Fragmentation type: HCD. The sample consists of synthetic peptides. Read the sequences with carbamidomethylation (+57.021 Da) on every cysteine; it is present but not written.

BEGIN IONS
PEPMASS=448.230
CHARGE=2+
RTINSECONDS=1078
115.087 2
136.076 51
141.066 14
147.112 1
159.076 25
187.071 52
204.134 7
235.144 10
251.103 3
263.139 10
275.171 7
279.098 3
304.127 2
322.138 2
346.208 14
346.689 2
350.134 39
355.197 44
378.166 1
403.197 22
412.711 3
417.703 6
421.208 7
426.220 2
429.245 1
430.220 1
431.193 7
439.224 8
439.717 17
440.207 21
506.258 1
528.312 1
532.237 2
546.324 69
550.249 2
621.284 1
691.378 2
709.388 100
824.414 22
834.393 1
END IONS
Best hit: ADYVTAAGK, 99%
Elemental formula: C39H62N10O14
Explained intensity: 86%
Neutral mass: 894.445 Da
Order not fixed by the main ion series: V4-T5
Peak annotations:
| m/z | ion |
|---|---|
| 136.076 | imm. Y |
| 147.112 | y1+ |
| 159.076 | a2+ |
| 187.071 | b2+ |
| 204.134 | y2+ |
| 235.144 | internal YV-CO |
| 251.103 | internal DY-CO |
| 263.139 | internal YV |
| 275.171 | y3+ |
| 279.098 | internal DY |
| 322.138 | a3+ |
| 346.208 | y4+ |
| 350.134 | b3+ |
| 355.197 | y7++ |
| 378.166 | internal DYV |
| 412.711 | y8++ |
| 429.245 | y5-H2O+ |
| 431.193 | b4-H2O+ |
| 439.224 | prec-H2O++ |
| 439.717 | prec-NH3++ |
| 528.312 | y6-H2O+ |
| 532.237 | b5-H2O+ |
| 546.324 | y6+ |
| 550.249 | b5+ |
| 621.284 | b6+ |
| 691.378 | y7-H2O+ |
| 709.388 | y7+ |
| 824.414 | y8+ |